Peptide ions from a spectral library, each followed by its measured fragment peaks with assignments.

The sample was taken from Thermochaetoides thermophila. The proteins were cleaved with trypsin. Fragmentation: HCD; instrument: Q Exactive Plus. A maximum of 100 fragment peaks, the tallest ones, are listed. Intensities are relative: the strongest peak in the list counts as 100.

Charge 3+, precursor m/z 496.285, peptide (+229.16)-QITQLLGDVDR
561.261,100% y5
700.418,81% b4
674.346,50% y6
389.213,32% y3
471.312,31% b2
813.502,31% b5
358.228,30% b1
554.349,27% b3-H2O
175.119,25% y1
277.678,23%
572.359,23% b3
787.430,21% y7
682.408,12% b4-H2O
504.240,11% y4
672.423,10% a4
286.682,8%
273.119,7% y2-NH3
222.162,7%
341.707,6%
376.275,5%
785.507,5% a5
589.386,5%
544.235,4% y5-NH3
173.468,4%
212.103,4% internal TQ-H2O
443.317,4% a2
286.139,4% internal LGD
656.393,3%
915.487,3% y8
898.463,3% y8-NH3
528.333,3%
290.145,3% y2
230.170,3% intact tag
699.416,3%
535.307,3%
120.080,3%
286.191,3%
796.477,3% b5-NH3
101.071,3% Q immonium
199.180,3%
158.092,3% y1-NH3
230.113,3% internal TQ
330.233,2% a1
768.480,2%
215.102,2% internal DV
372.186,2% y3-NH3
571.373,2%
213.649,2%
490.260,2%
197.128,2%
388.239,2%
407.253,2%
657.320,1% y6-NH3
350.712,1%
387.151,1% internal GDVD
272.123,1% internal GDV
269.165,1%
487.214,1% y4-NH3
769.498,1%
375.738,1%
263.680,1%
112.087,1% R-NH3 immonium
337.676,1% y6++
812.501,1%
544.365,1% a3
171.112,1% internal LG
254.149,1%
187.107,1% internal DV-CO
470.309,1%
489.358,1%
116.070,1%
357.213,1%
884.434,1%
158.056,1%
Reliability: confident

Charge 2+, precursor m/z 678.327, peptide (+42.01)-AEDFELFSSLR
722.418,100% y6
609.334,95% y5
851.460,88% y7
358.123,65% b3
120.080,64% F immonium
245.076,57% internal ED
462.266,56% y4
243.097,47% b2
998.529,45% y8
667.330,34%
1113.554,32% y9
376.275,28%
277.117,28% internal FE
175.118,27% y1
114.055,25% b1
235.107,25% internal FS
837.437,25%
505.192,25% b4
766.394,24%
102.055,23% E immonium
227.066,22% internal ED-H2O
230.169,22%
248.180,21%
375.234,19% y3
392.144,18% internal EDF
523.343,17%
765.436,16%
504.268,15%
173.471,15%
263.102,13% internal DF
714.913,13%
829.465,13%
833.451,12% y7-H2O
136.075,10%
477.197,10% a4
157.097,10%
505.317,9%
634.233,9% b5
886.008,8%
288.202,8% y2
802.478,8%
1065.545,8%
256.165,8%
489.359,7%
915.561,7%
820.955,7%
636.429,7%
199.071,7%
249.122,7% internal FE-CO
258.108,7%
374.134,7% internal EDF-H2O
618.403,7%
358.207,6% y3-NH3
328.129,6%
639.336,6%
810.873,6%
240.097,6%
217.081,6% internal ED-CO
346.139,6%
445.237,5% y4-NH3
503.177,5%
950.523,5%
173.461,5%
521.185,5% internal EDFE
330.129,5% a3
592.309,5% y5-NH3
201.123,5% internal SL
229.117,5%
746.444,5%
300.154,5%
475.181,5%
441.208,4%
1095.545,4% y9-H2O
271.176,4% y2-NH3
172.060,4%
185.128,4%
413.166,4%
215.138,4%
158.092,4% y1-NH3
343.254,4%
546.380,4%
604.385,4%
1167.639,4%
704.408,4% y6-H2O
1066.562,4%
340.113,4% b3-H2O
157.133,4%
888.475,4%
591.324,4% y5-H2O
738.403,4%
796.876,4%
370.171,4%
473.328,4%
356.180,4%
304.128,3%
1001.556,3%
618.351,3%
319.128,3%
980.515,3% y8-H2O
457.171,3%
Reliability: confident

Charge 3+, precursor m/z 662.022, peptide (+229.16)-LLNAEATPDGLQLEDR
1042.514,100% y9
770.459,68% b5
641.417,48% b4
830.435,47% y7
841.496,45% b6
570.380,37% b3
945.461,32% y8
942.544,23% b7
521.760,18% y9++
660.329,17% y5
602.370,16%
175.118,15% y1
456.337,14% b2
1094.515,11%
532.271,10% y4
270.108,10% internal PDG
343.253,10% b1
290.145,9% y2
385.733,8%
321.212,8%
742.465,8% a5
173.471,8%
673.408,7%
1143.560,7% y10
213.087,7% internal PD
376.274,7%
809.387,7%
898.518,6%
102.055,6% E immonium
355.196,6%
924.536,6% b7-H2O
773.412,6% y6
419.186,5% y3
230.169,5% intact tag
301.689,5%
497.298,5%
914.546,5% a7
813.500,4% a6
173.092,4% internal AT
298.701,4%
613.423,4% a4
1214.596,4% y11
769.460,4%
643.302,4% y5-NH3
383.192,4% internal PDGL
201.087,4% internal AE
1025.491,3% y9-NH3
791.372,3%
511.249,3% internal PDGLQ
471.775,3%
1024.504,3% y9-H2O
185.091,3% internal PD-CO
908.454,3%
928.438,3% y8-NH3
377.219,3%
173.461,3%
285.692,3%
512.754,3% y9-H2O++
868.402,3%
445.725,3%
598.798,3% y11-H2O++
337.185,3%
1193.594,3%
505.317,3%
813.410,3% y7-NH3
1196.585,3% y11-H2O
1099.536,2%
115.834,2%
572.284,2% y10++
642.319,2% y5-H2O
315.258,2% a1
145.096,2% internal AT-CO
171.112,2% internal GL
542.386,2% a3
597.318,2%
656.017,2% parent-H2O+++
824.471,2% b6-NH3
286.139,2% internal DGL
927.457,2% y8-H2O
640.414,2%
569.379,2%
753.433,2% b5-NH3
1931.533,2%
840.494,2%
624.332,2% internal PDGLQL
248.179,2%
381.139,2%
955.445,2%
299.169,2% internal LNA
448.773,2%
473.326,2%
397.625,2%
708.342,2%
397.656,1%
650.348,1%
870.409,1%
454.729,1%
199.107,1% internal TP
1931.897,1%
115.946,1%
Reliability: confident

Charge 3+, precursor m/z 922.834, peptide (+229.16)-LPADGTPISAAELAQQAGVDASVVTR
784.439,100% b6
903.487,66% y9
974.524,58% y10
567.820,33%
747.398,31% y7
632.371,30% y6
994.575,29% b8
1102.582,27% y11
1230.642,22% y12
280.165,21% internal PIS-H2O
1301.678,19% y13
1352.724,19% b12
626.370,17% b4
612.344,15%
497.790,15%
766.428,15% b6-H2O
230.170,14% intact tag
343.253,13% b1
1152.646,11% b10
432.244,11%
1085.559,11% y11-NH3
846.468,11% y8
532.301,11%
1081.606,11% b9
375.234,11% y3
1213.616,11% y12-NH3
441.249,10%
541.307,10%
1223.686,9% b11
175.118,9% y1
351.201,9%
183.149,8% internal PI-CO
569.290,8% internal PISAAE
561.334,8% y5
201.087,8% internal AE
1465.806,8% b13
276.166,8% y2
173.464,8%
523.296,8%
298.175,7% internal PIS
376.275,7%
756.442,6% a6
1414.764,6% y14
683.391,6% b5
676.866,6%
359.154,6% internal SAAE
383.717,6%
200.103,6% internal AQ
1087.559,6%
932.504,6%
311.135,6%
248.180,6%
966.578,5% a8
257.123,5% internal QQ
211.144,5% internal PI
328.161,5% internal AQQ
1536.846,5% b14
897.485,5%
392.722,5%
474.300,5% y4
230.113,5% internal SAA
240.098,5%
740.415,5%
756.517,5%
1212.628,4% y25++
440.248,4% internal PISAA
606.817,4% y12-H2O++
733.406,4%
1084.570,4% y11-H2O
682.376,4%
315.258,4% a1
272.123,4% internal AAE
783.433,4%
576.826,4%
1134.638,4% b10-H2O
1063.596,4% b9-H2O
473.327,3%
667.858,3%
369.211,3% internal GTPI
558.817,3%
159.076,3% internal GT
120.080,3%
314.169,3% internal AEL
896.982,3%
1543.810,3% y15
1284.659,3% y13-NH3
433.294,3%
239.113,3%
472.239,3%
143.081,3% internal AA
159.091,3%
511.342,3% b3
567.318,3%
173.473,2%
603.839,2%
110.070,2%
603.341,2%
185.127,2% internal LA
368.155,2%
1196.599,2%
Reliability: confident

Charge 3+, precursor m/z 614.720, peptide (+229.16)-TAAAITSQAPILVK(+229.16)
798.564,100% y5
657.412,64% b5
588.427,63% y3
544.328,56% b4
475.343,48% y2
376.275,39% y1
758.460,26% b6
1044.587,25% b9
183.149,24% internal PI-CO
379.733,17%
973.550,17% b8
211.144,17% internal PI
701.511,15% y4
522.797,13%
230.170,13% intact tag
399.785,13% y5++
484.320,12%
414.244,12%
827.482,12% b7-H2O
845.493,11% b7
869.602,10% y6
370.728,10%
473.292,10% b3
216.097,9% internal SQ
955.540,9% b8-H2O
324.227,9% internal PIL
691.392,8%
329.209,8%
654.861,8%
690.379,7%
740.450,7% b6-H2O
405.237,7%
581.326,7%
762.433,7%
754.900,7%
714.431,6%
120.080,6%
508.322,6%
539.329,6%
862.519,5%
317.145,5% internal TSQ
248.180,4%
797.560,4%
171.076,4% internal TS-H2O
478.273,3%
299.134,3% internal TSQ-H2O
466.280,3%
189.087,3% internal TS
365.237,3%
678.875,3%
629.417,3% a5
543.327,3%
745.895,3%
599.369,3%
587.423,3%
731.423,3%
402.254,3% b2
530.350,3%
175.119,3%
173.463,3%
422.757,3%
469.268,3%
656.411,3%
474.339,3%
844.499,3%
169.097,3% internal AP
413.751,2%
792.929,2%
691.684,2%
632.880,2%
470.323,2%
192.644,2%
945.557,2% a8
331.217,2% b1
464.269,2%
282.180,2% internal API
487.277,2%
705.415,2%
513.792,2%
287.135,2% internal SQA
664.874,2%
809.479,2%
136.075,2%
423.296,2% internal PILV
1016.589,2% a9
110.071,2%
200.102,2% internal QA
105.066,2%
188.102,2% internal SQ-CO
598.367,2%
447.312,2%
843.972,2%
473.328,2%
1000.604,2%
788.316,2%
206.113,2%
884.946,2%
571.321,2%
357.721,2%
173.149,2%
Reliability: confident